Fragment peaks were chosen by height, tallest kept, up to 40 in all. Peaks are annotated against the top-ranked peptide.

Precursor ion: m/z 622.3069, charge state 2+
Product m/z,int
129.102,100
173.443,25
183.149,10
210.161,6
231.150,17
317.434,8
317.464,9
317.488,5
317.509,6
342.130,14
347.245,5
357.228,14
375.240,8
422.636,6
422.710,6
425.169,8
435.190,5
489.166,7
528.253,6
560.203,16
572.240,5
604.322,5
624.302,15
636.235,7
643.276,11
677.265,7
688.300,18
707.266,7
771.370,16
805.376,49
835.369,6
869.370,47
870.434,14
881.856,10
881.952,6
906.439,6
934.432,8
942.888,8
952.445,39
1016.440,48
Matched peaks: 210.161 -> b2-H2O+, 342.130 -> PED internal, 347.245 -> a3+, 357.228 -> b3-H2O+, 375.240 -> b3+, 435.190 -> y7++, 489.166 -> PEDM(ox) internal, 528.253 -> y4+, 560.203 -> PEDM(ox)A internal, 643.276 -> y5+, 688.300 -> PEDM(ox)AK internal, 805.376 -> y7-CH4SO+, 869.370 -> y7+, 870.434 -> b8-CH4SO+, 906.439 -> a8+, 934.432 -> b8+, 952.445 -> y8-CH4SO+, 1016.440 -> y8+
Possible peptides:
  KVFPEDM(ox)AKY (0.99)
Modified residues: oxidation on M7
Molecular formula: C57H86N12O17S
Monoisotopic mass: 1242.5955 Da
Precursor error: +3.0 ppm
Matched intensity: 52%
Cleavages seen: 5 of 9
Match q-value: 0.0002
Residues the ladder does not order: K1-V2, P4-E5, M7-A8, K9-Y10

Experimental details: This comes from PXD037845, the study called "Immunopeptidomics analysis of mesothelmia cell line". The biological material was derived from Homo sapiens. The workflow contained no protease digestion step. The experiment used Orbitrap Fusion as its mass spectrometer.